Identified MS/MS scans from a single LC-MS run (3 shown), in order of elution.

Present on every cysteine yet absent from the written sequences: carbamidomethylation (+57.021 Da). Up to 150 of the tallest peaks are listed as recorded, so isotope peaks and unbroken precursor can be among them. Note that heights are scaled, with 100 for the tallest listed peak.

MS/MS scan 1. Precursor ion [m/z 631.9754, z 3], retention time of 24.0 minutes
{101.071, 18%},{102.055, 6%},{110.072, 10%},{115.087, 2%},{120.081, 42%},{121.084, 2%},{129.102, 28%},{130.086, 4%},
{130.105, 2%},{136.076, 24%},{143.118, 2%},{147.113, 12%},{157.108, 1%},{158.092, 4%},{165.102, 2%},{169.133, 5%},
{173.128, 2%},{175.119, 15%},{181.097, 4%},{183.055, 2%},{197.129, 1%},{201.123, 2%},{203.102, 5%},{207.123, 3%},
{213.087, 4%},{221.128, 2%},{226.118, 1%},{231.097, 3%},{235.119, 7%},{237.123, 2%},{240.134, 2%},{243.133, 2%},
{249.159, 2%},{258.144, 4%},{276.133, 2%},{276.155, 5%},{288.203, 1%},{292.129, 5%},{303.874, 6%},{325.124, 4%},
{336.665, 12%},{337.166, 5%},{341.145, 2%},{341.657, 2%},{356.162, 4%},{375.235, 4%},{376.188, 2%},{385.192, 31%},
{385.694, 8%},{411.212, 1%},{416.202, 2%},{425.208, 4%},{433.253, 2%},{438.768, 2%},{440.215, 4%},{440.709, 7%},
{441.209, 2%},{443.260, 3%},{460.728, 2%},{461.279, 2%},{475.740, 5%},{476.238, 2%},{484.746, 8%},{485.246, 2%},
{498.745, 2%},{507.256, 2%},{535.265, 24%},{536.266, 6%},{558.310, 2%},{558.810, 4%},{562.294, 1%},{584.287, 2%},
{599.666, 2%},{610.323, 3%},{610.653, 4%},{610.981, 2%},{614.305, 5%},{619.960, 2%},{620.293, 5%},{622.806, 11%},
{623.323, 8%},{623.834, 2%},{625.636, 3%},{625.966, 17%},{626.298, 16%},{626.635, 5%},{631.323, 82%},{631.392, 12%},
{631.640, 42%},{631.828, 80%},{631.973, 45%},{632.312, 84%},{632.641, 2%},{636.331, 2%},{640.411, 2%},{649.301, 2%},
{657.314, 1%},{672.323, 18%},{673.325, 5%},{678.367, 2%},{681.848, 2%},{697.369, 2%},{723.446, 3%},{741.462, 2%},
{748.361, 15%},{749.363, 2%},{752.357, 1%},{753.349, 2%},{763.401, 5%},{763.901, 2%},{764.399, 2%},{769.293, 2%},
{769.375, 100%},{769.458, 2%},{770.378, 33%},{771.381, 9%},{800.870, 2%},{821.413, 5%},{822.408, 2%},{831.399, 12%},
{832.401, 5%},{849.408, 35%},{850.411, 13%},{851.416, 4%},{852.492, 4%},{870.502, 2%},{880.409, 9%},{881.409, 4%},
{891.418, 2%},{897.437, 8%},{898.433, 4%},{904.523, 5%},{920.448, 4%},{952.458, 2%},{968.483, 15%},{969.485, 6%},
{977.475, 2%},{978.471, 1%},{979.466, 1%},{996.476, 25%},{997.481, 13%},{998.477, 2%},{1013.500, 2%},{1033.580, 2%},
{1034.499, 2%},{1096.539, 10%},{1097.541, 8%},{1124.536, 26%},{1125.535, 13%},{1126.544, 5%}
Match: LYREGETFQPHCSIR with an M+1 precursor
Reliability: 99%
Chemical formula: C82H125N25O25S | Monoisotopic mass: 1891.8999 Da | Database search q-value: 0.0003 | Protein's organism: Homo sapiens
Peak labels:
immonium Q 101.071
immonium E 102.055
immonium H 110.072
immonium F 120.081
immonium F iso1 121.084
immonium Y 136.076
y1-H2O 157.108
y1-NH3 158.092
internal-SI-CO 173.128
y1 175.119
internal-SI 201.123
internal-ET-CO 203.102
internal-PH-CO 207.123
internal-ET-H2O 213.087
internal-QP 226.118
internal-ET 231.097
internal-PH 235.119
a2 249.159
internal-FQ 276.133
y2 288.203
y5 2+ 336.665
y5 2+ iso1 337.166
y3 375.235
y6-H2O 2+ 376.188
y6 2+ 385.192
y6 2+ iso1 385.694
b7-H2O 2+ 416.202
b7 2+ 425.208
b3 433.253
y7-H2O 2+ 440.215
y7-NH3 2+ 440.709
y7-NH3 2+ iso1 441.209
b8 2+ 498.745
y4 535.265
y4 iso1 536.266
b4 562.294
prec-H2O 3+ 625.636
prec-NH3 3+ 625.966
prec-NH3 3+ iso1 626.298
prec-NH3 3+ iso2 626.635
prec 3+ 631.640
prec 3+ iso1 631.973
prec 3+ iso2 632.312
prec 3+ iso3 632.641
y5 672.323
y5 iso1 673.325
b6 748.361
b6 iso1 749.363
y6-NH3 752.357
y6 769.375
y6 iso1 770.378
y6 iso2 771.381
a7 821.413
b7-H2O 831.399
b7-H2O iso1 832.401
b7 849.408
b7 iso1 850.411
b7 iso2 851.416
y7-NH3 880.409
y7-NH3 iso1 881.409
y7 897.437
y7 iso1 898.433
a8 968.483
a8 iso1 969.485
b8 996.476
b8 iso1 997.481
b8 iso2 998.477
a9 1096.539
a9 iso1 1097.541
b9 1124.536
b9 iso1 1125.535
b9 iso2 1126.544

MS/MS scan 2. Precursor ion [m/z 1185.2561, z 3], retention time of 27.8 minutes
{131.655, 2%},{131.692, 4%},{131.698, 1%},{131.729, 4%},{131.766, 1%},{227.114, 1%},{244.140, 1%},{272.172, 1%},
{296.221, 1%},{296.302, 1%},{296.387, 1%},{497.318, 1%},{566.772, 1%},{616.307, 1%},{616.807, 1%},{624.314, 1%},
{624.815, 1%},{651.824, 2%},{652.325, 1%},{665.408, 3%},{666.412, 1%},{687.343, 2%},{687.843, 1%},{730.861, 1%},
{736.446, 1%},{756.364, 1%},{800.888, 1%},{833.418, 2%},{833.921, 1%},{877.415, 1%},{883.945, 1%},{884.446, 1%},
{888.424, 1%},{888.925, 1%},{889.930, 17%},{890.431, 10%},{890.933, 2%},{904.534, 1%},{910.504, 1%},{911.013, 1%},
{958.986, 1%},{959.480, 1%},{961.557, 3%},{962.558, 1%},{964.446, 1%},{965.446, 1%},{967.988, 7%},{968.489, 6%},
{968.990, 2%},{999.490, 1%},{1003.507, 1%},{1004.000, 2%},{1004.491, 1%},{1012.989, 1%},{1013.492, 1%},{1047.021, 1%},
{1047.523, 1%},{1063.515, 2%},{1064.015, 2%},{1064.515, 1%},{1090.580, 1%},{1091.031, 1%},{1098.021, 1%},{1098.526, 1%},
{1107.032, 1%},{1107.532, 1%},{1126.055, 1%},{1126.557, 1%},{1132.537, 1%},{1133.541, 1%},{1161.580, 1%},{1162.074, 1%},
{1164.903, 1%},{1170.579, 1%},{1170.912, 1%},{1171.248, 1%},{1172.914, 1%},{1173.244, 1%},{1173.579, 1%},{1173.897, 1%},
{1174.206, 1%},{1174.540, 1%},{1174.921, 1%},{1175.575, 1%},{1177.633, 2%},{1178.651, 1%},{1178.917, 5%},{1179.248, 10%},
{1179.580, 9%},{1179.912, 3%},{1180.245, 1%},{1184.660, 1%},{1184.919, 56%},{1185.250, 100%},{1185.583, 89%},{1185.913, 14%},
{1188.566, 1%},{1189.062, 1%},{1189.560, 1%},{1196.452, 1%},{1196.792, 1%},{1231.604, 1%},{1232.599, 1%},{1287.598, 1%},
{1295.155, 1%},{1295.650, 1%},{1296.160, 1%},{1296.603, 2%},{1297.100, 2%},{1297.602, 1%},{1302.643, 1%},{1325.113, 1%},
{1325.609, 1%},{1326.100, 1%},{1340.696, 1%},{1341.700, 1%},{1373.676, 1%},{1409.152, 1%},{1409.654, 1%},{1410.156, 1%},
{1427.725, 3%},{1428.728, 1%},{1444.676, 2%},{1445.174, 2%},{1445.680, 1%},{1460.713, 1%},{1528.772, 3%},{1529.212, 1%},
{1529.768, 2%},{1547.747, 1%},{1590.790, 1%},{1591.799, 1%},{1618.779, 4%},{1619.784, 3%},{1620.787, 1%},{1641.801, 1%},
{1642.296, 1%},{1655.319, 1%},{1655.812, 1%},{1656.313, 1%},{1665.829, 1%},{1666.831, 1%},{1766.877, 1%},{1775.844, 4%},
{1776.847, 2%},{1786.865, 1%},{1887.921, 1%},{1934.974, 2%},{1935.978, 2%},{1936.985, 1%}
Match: SRPQASSYSPAVAASSAPATHTSYSEGPAAPAPKPR with an M+1 precursor
Reliability: 99%
Chemical formula: C153H238N46O52 | Monoisotopic mass: 3551.7393 Da | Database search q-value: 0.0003 | Protein's organism: Homo sapiens
Peak labels:
b2-NH3 227.114
b2 244.140
y2 272.172
y4 497.318
b11 2+ 566.772
b12 2+ 616.307
b12 2+ iso1 616.807
b13 2+ 651.824
b13 2+ iso1 652.325
y6 665.408
y6 iso1 666.412
b14 2+ 687.343
b14 2+ iso1 687.843
b15 2+ 730.861
y7 736.446
b17-H2O 2+ 800.888
y16 2+ 833.418
y16 2+ iso1 833.921
b8 877.415
y17 2+ 883.945
y17 2+ iso1 884.446
y9 904.534
y19-H2O 2+ 958.986
y19-H2O 2+ iso1 959.480
y10 961.557
y10 iso1 962.558
b9 964.446
b9 iso1 965.446
y19 2+ 967.988
y19 2+ iso1 968.489
y19 2+ iso2 968.990
y20 2+ 1003.507
y20 2+ iso1 1004.000
b21 2+ 1012.989
b21 2+ iso1 1013.492
y21 2+ 1047.021
y21 2+ iso1 1047.523
b22 2+ 1063.515
b22 2+ iso1 1064.015
b22 2+ iso2 1064.515
b23-H2O 2+ 1098.021
b23-H2O 2+ iso1 1098.526
b23 2+ 1107.032
b23 2+ iso1 1107.532
y23 2+ 1126.055
y23 2+ iso1 1126.557
b11 1132.537
b11 iso1 1133.541
y24 2+ 1161.580
y24 2+ iso1 1162.074
y12 1177.633
prec-H2O 3+ 1178.917
prec-H2O 3+ iso1 1179.248
prec-H2O 3+ iso2 1179.580
prec-H2O 3+ iso3 1179.912
prec 3+ 1184.919
prec 3+ iso1 1185.250
prec 3+ iso2 1185.583
prec 3+ iso3 1185.913
b24 2+ 1188.566
b24 2+ iso1 1189.062
b24 2+ iso2 1189.560
b12 1231.604
b12 iso1 1232.599
b26-H2O 2+ 1287.598
y27 2+ 1295.155
y27 2+ iso1 1295.650
y27 2+ iso2 1296.160
b26 2+ 1296.603
b26 2+ iso1 1297.100
b26 2+ iso2 1297.602
b13 1302.643
b27 2+ 1325.113
b27 2+ iso1 1325.609
b27 2+ iso2 1326.100
y13 1340.696
y13 iso1 1341.700
b14 1373.676
b29 2+ 1409.152
b29 2+ iso1 1409.654
b29 2+ iso2 1410.156
y14 1427.725
y14 iso1 1428.728
b30 2+ 1444.676
b30 2+ iso1 1445.174
b30 2+ iso2 1445.680
b15 1460.713
y15 1528.772
y15 iso1 1529.768
b16 1547.747
a17 1590.790
a17 iso1 1591.799
b17 1618.779
b17 iso1 1619.784
b17 iso2 1620.787
y34 2+ 1655.319
y34 2+ iso1 1655.812
y34 2+ iso2 1656.313
y16 1665.829
y16 iso1 1666.831
y17 1766.877
b19 1786.865
b20 1887.921
y19 1934.974
y19 iso1 1935.978
y19 iso2 1936.985

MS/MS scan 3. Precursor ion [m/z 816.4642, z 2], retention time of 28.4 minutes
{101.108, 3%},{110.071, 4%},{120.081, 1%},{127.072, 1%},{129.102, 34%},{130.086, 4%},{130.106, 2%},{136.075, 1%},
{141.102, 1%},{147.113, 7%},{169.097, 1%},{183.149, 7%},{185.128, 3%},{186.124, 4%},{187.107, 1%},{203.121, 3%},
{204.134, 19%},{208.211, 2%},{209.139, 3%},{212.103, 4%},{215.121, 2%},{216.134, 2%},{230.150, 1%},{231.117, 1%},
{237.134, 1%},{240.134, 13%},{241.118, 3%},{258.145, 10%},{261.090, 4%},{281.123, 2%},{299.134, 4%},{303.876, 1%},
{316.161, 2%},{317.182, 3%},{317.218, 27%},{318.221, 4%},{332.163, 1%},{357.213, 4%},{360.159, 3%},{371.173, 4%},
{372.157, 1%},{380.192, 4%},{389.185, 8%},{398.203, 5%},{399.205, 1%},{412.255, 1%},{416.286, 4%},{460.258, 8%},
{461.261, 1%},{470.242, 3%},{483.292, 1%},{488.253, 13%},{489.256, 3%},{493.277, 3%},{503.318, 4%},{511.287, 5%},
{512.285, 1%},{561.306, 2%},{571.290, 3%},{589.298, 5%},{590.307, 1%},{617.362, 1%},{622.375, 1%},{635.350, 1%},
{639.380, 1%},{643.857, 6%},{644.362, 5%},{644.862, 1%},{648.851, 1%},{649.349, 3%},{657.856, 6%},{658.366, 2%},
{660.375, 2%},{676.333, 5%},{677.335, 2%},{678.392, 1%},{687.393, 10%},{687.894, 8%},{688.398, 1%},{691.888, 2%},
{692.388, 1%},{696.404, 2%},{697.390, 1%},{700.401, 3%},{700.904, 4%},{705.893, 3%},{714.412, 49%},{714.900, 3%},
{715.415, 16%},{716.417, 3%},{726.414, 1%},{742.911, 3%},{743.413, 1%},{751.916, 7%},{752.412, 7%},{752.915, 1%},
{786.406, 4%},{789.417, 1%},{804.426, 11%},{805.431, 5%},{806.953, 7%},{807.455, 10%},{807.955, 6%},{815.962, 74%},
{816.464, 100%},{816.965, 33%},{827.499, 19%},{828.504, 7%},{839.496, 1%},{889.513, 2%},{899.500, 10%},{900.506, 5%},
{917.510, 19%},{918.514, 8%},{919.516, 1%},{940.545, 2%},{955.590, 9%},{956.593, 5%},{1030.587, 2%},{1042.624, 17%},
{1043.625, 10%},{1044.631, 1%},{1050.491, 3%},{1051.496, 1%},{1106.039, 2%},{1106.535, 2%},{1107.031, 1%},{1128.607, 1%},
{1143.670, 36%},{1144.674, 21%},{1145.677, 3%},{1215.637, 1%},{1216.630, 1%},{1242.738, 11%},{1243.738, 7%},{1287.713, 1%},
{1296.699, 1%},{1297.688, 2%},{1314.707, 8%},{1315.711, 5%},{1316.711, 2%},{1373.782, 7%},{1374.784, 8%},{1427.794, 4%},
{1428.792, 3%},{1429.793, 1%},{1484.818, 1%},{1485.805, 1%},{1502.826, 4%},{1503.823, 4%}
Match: KEMVTSKLPNSVLGK with an M+1 precursor
Reliability: 99%
Chemical formula: C71H127N19O22S | Monoisotopic mass: 1629.9124 Da | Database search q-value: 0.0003 | Protein's organism: Homo sapiens
Peak labels:
a1 101.108
y1-H2O 129.102
y1-NH3 130.086
y1-H2O iso1 130.106
y1 147.113
y2-H2O 186.124
y2-NH3 187.107
internal-MV-CO 203.121
y2 204.134
internal-PN 212.103
internal-SK 216.134
a2 230.150
internal-MV 231.117
b2-H2O 240.134
b2-NH3 241.118
b2 258.145
internal-EM 261.090
internal-PNS-H2O 281.123
internal-PNS 299.134
internal-TSK 317.182
y3 317.218
y3 iso1 318.221
internal-MVT 332.163
internal-SVLG 357.213
internal-EMV 360.159
b3-H2O 371.173
b3-NH3 372.157
b3 389.185
internal-PNSV 398.203
internal-PNSV iso1 399.205
y4 416.286
a4 460.258
a4 iso1 461.261
b4-H2O 470.242
b4 488.253
b4 iso1 489.256
y5 503.318
internal-PNSVL 511.287
a5 561.306
b5-H2O 571.290
b5 589.298
b5 iso1 590.307
y6 617.362
b12-H2O 2+ 648.851
b12-NH3 2+ 649.349
b12 2+ 657.856
b6 676.333
b6 iso1 677.335
y13-H2O 2+ 678.392
y13 2+ 687.393
y13 2+ iso1 687.894
y13 2+ iso2 688.398
y7-H2O 696.404
y7-NH3 697.390
y7 714.412
y7 iso1 715.415
y7 iso2 716.417
b14 2+ 742.911
b14 2+ iso1 743.413
y14 2+ 751.916
y14 2+ iso1 752.412
y14 2+ iso2 752.915
b7 804.426
b7 iso1 805.431
prec-H2O 2+ 806.953
prec-NH3 2+ 807.455
prec-NH3 2+ iso1 807.955
prec 2+ 815.962
prec 2+ iso1 816.464
prec 2+ iso2 816.965
y8 827.499
y8 iso1 828.504
a8 889.513
b8-H2O 899.500
b8-H2O iso1 900.506
b8 917.510
b8 iso1 918.514
b8 iso2 919.516
y9 955.590
y9 iso1 956.593
y10 1042.624
y10 iso1 1043.625
y10 iso2 1044.631
b10 1128.607
y11 1143.670
y11 iso1 1144.674
y11 iso2 1145.677
b11 1215.637
b11 iso1 1216.630
y12 1242.738
y12 iso1 1243.738
b12-H2O 1296.699
b12-NH3 1297.688
b12 1314.707
b12 iso1 1315.711
b12 iso2 1316.711
y13 1373.782
y13 iso1 1374.784
b13 1427.794
b13 iso1 1428.792
b13 iso2 1429.793
b14 1484.818
y14 1502.826
y14 iso1 1503.823

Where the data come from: Organism: Homo sapiens. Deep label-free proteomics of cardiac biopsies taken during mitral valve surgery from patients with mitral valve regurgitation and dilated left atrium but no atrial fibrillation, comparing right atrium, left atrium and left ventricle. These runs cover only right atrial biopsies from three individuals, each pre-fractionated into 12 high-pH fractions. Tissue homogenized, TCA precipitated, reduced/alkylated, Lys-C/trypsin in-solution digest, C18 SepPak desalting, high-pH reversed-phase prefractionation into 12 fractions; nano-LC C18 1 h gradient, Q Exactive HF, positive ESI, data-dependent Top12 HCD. Protease for the digest: trypsin. The fragmentation method was HCD.